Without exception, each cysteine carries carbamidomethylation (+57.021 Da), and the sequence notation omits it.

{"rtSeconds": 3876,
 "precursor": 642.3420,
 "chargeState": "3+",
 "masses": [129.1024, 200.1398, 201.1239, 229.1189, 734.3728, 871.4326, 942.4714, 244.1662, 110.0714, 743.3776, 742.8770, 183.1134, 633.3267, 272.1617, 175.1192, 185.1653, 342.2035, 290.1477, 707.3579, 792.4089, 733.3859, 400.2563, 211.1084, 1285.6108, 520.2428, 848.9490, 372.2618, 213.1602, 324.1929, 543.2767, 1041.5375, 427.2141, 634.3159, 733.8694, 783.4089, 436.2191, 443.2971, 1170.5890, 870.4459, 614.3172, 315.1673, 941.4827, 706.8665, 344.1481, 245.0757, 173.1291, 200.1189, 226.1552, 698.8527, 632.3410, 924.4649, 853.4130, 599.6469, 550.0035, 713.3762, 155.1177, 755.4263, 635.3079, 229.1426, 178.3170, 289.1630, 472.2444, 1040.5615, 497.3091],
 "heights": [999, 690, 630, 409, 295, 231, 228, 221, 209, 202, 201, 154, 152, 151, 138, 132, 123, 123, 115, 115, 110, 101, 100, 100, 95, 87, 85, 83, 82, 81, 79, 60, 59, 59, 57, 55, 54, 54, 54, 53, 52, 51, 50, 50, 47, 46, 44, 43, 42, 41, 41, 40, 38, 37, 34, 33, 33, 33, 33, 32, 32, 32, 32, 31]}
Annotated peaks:
mz,ion
175.12,y1
290.15,y2
520.24,y4
633.33,y5
734.37,y6
871.43,y7
436.22,y7++
942.47,y8
1041.54,y9
1170.59,y10
1285.61,y11
707.36,y12++
742.88,y13++
792.41,y14++
848.95,y15++
229.12,b2
342.20,b3
755.43,b7
853.41,y7-H2O
427.21,y7-H2O++
924.46,y8-H2O
698.85,y12-NH3++
733.87,y13-H2O++
783.41,y14-H2O++
211.11,b2-H2O
324.19,b3-H2O
201.12,a2
185.17,VI-CO internal
200.14,AK internal
213.16,VI internal
315.17,AKD internal
344.15,DEV internal
472.24,KDEV internal
110.07,immonium H
743.38,y13++ 13C
Peptide: EVIVAKDEVAHTLTEN(deam)R [0.98]
Precursor mass error: +7.3 ppm; Cleavages seen: 14 of 16; From protein: RAC-alpha serine/threonine-protein kinase (AKT1, P31749); Protein positions: 184-200; Species: Homo sapiens; Neutral mass: 1924.004 Da

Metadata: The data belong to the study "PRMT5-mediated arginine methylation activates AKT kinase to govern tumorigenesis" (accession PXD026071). The sample was prepared from Homo sapiens. Sample conditions: strain: HEK293T; material: cells; genotype: HA-AKT1 overexpression; time: 48 h post transfection; extract: HA immunoprecipitation, AKT1 gel band. Digestion: trypsin. Precursors were fragmented using HCD; instrument: Orbitrap Fusion Lumos.